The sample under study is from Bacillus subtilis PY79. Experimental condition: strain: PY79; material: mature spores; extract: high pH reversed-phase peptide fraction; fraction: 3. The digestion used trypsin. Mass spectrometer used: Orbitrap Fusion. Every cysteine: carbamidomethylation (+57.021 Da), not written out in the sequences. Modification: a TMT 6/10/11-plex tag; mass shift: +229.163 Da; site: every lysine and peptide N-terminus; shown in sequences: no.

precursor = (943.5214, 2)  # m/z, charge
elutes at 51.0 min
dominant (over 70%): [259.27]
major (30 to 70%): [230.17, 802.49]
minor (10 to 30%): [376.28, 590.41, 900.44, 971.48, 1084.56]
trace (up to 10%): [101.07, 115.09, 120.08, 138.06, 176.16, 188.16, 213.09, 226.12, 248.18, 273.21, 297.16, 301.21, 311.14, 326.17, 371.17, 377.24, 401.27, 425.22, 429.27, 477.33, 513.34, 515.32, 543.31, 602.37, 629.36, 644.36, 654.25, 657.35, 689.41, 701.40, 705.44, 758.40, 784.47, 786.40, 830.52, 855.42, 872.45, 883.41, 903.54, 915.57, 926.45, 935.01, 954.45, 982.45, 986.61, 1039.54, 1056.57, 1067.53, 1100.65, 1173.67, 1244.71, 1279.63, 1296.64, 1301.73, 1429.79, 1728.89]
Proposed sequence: AQNNENALPDITK (confidence 99%)
Formula: C75[13C]8H138N20[15N]2O27
Calculated monoisotopic mass: 1885.0311 Da
Share of listed intensity explained: 60%
Bonds covered: 12 of 12
Protein: Uncharacterized protein YndB (yndB, O31806)
Position in protein: 2-14
Order not shown by the fragments: none
Fragment assignments: 101.07 [imm. Q] | 213.09 [PD internal] | 230.17 [cleaved tag] | 273.21 [a1] | 301.21 [b1] | 326.17 [LPD internal] | 376.28 [y1] | 401.27 [a2] | 429.27 [b2] | 477.33 [y2] | 515.32 [a3] | 543.31 [b3] | 590.41 [y3] | 629.36 [a4] | 657.35 [b4] | 705.44 [y4] | 758.40 [a5] | 784.47 [y5-H2O] | 786.40 [b5] | 802.49 [y5] | 872.45 [a6] | 883.41 [b6-NH3] | 900.44 [b6] | 915.57 [y6] | 935.01 [parent-NH3^2] | 954.45 [b7-NH3] | 971.48 [b7] | 986.61 [y7] | 1056.57 [a8] | 1067.53 [b8-NH3] | 1084.56 [b8] | 1100.65 [y8] | 1296.64 [b10]